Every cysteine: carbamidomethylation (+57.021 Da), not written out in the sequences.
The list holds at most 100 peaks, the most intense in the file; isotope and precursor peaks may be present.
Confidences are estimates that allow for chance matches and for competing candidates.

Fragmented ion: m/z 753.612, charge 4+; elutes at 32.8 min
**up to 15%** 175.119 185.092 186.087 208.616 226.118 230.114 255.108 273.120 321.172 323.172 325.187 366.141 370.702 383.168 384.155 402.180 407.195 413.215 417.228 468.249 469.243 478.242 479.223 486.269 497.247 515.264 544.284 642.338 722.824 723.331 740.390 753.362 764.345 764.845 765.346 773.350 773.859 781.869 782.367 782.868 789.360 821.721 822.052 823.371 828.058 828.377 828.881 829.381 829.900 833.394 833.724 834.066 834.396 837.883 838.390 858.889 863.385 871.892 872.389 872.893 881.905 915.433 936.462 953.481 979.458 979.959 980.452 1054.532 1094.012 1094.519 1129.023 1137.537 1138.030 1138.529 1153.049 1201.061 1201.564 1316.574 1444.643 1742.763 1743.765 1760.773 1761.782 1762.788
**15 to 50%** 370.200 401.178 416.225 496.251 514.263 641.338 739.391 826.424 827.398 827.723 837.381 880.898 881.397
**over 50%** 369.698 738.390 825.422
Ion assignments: [(175.12, "y1 +R"), (416.23, "y4 +PGS"), (208.62, "y4 2+"), (544.28, "y5 +Q"), (641.34, "y6 +P"), (321.17, "y6 2+"), (738.39, "y7 +P"), (369.70, "y7 2+"), (825.42, "y8 +S"), (413.22, "y8 2+"), (953.48, "y9 +Q"), (1054.53, "y10 +T"), (1201.06, "y22 2+"), (833.39, "y23 3+ +P"), (273.12, "b3 +GSQ"), (401.18, "b5 +GA"), (514.26, "b6 +I"), (915.43, "b18 2+"), (979.46, "b19 2+ +Q"), (1094.01, "b21 2+ +TQ"), (936.46, "y9-NH3"), (255.11, "b3-H2O"), (383.17, "b5-H2O"), (384.16, "b5-NH3"), (496.25, "b6-H2O"), (486.27, "a6"), (185.09, "SP internal"), (186.09, "QG internal"), (226.12, "PQ internal"), (230.11, "QT internal"), (323.17, "PPQ internal"), (407.20, "PPPD internal"), (370.20, "y7 2+ isotope"), (370.70, "y7 2+ 2nd isotope"), (402.18, "b5 isotope"), (417.23, "y4 isotope"), (515.26, "b6 isotope"), (642.34, "y6 isotope"), (739.39, "y7 isotope"), (740.39, "y7 2nd isotope"), (826.42, "y8 isotope"), (833.72, "y23 3+ isotope"), (834.07, "y23 3+ 2nd isotope"), (834.40, "y23 3+ 3rd isotope"), (979.96, "b19 2+ isotope"), (980.45, "b19 2+ 2nd isotope"), (1094.52, "b21 2+ isotope"), (1201.56, "y22 2+ isotope")]
Call: GSQGAIPPPDKAQHNDSEQTQSPPQPGSR, 99%
Calculated monoisotopic mass: 3010.4129 Da
Intensity explained: 61%
Bonds covered: 13 of 28
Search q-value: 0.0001
Source protein: Gremlin-1 (Grem1, O70326)
Order not shown by the fragments: G1-Q3, G4-A5, P8-E18, P26-S28

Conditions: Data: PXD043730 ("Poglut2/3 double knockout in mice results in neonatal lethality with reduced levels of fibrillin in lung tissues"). Sample source (organism): Mus musculus. The peptides come from proteins digested with trypsin. Run on Q Exactive, fragmented with HCD.